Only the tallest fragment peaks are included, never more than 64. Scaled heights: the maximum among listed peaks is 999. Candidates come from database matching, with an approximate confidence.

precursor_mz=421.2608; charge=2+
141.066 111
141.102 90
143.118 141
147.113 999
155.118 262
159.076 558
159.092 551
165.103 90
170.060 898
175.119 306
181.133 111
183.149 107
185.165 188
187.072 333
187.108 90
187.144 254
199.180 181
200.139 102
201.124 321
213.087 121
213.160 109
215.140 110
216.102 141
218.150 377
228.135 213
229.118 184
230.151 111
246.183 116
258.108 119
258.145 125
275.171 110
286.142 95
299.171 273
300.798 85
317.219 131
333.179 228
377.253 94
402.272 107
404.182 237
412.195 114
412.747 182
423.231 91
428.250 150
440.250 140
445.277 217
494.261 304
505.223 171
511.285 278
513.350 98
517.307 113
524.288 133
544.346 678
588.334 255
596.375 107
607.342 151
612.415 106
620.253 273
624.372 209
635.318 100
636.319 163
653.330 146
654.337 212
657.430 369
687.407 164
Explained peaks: {"y(1) +K": 147.113, "y(2) +A": 218.150, "y(4) +AL": 402.272, "y(6) +AD": 588.334, "y(7) +V": 687.407, "b(1) +[Delta:H(2)C(2)]-K": 155.118, "b(4) +VAD": 440.250, "b(5) +A": 511.285, "b(6) +L": 624.372, "y(2)-H2O": 200.139, "y(2)-NH3": 201.124, "b(5)-NH3": 494.261, "b(6)-NH3": 607.342, "a(6)": 596.375, "p-NH3++": 412.747, "internal ADA": 258.108, "internal VAD": 286.142}
First choice: [Delta:H(2)C(2)]-KVADALAK
Match probability: 90%
Not ruled out: none
Modified residues: an acetaldehyde adduct on the N-terminus; Calculated mass: 840.5069 Da; Error: +0.2 ppm; Explained intensity: 30%; Bonds covered: 6 of 7

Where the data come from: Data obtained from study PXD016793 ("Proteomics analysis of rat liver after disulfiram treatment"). Sample source (organism): Rattus norvegicus. Proteins were digested with trypsin. The instrument was Q Exactive, and the fragmentation method was HCD.